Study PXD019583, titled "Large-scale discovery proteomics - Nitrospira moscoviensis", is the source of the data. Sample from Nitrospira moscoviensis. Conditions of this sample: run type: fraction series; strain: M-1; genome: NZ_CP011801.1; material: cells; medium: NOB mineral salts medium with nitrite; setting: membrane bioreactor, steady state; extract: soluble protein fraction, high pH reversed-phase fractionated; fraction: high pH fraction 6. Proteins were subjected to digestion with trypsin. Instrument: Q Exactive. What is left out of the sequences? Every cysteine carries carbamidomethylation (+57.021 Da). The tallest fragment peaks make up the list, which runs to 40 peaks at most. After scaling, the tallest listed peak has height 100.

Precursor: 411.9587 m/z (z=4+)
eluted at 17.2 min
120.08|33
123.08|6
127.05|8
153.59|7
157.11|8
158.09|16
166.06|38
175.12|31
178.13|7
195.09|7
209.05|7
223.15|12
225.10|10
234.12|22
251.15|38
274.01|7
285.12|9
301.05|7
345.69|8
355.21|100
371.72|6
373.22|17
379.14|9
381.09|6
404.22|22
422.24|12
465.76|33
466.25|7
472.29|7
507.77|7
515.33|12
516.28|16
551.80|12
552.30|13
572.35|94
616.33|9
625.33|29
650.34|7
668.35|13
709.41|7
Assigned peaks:
y1 175.12
y3 373.22
y4 472.29
y6²⁺ 371.72
y7²⁺ 422.24
y8²⁺ 465.76
y9²⁺ 516.28
y10²⁺ 551.80
y11²⁺ 625.33
y1-H2O 157.11
y1-NH3 158.09
y3-H2O 355.21
y9-NH3²⁺ 507.77
y11-H2O²⁺ 616.33
b4-NH3 379.14
imm F 120.08
y10²⁺+i 552.30
Candidate sequences:
1. GNSHFATSTNRVPTR [confident]
Modified residues: none | Chemical formula: C68H109N25O23 | Error: -4.3 ppm | Share of listed intensity explained: 50% | Organism: Nitrospira moscoviensis